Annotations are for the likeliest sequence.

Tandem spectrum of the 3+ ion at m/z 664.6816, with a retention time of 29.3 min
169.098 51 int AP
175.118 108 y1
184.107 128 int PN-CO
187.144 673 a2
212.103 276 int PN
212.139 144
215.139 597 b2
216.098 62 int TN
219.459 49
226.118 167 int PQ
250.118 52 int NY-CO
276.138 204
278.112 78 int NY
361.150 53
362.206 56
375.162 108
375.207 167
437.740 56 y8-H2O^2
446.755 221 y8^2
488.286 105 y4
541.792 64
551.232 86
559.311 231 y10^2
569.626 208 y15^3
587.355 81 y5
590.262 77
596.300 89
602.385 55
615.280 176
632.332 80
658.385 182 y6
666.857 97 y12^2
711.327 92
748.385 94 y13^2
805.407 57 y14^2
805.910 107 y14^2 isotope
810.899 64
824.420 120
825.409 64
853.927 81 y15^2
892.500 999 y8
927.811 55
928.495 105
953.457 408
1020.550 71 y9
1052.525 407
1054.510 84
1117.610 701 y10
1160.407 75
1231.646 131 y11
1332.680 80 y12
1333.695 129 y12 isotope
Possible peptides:
  TLAPNYTNPQPHAVLAER | secure, 99%
Modifications: none
Molecular formula: C88H138N26O27
Calculated monoisotopic mass: 1991.0225 Da
Mass error: +0.2 ppm
Cleavages seen: 13 of 17
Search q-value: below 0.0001
Protein match: DNA polymerase delta catalytic subunit (POL3, P15436)
Observed mass: 1991.023 Da

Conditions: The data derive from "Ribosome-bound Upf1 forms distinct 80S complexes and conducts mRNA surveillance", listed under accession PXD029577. The sample was sourced from Saccharomyces cerevisiae. RNase I-digested lysates; anti-FLAG immunopurification of ribosomes; sucrose cushion pelleting; short SDS-PAGE, in-gel trypsin digestion; nanoLC C18 reversed-phase, 60 min gradient; data-dependent HCD MS/MS on Orbitrap Fusion Lumos or Q Exactive. Conditions of this sample: method: Orbitrap Fusion Lumos, C-terminal FLAG tag dataset. Peptides were produced with trypsin as the protease.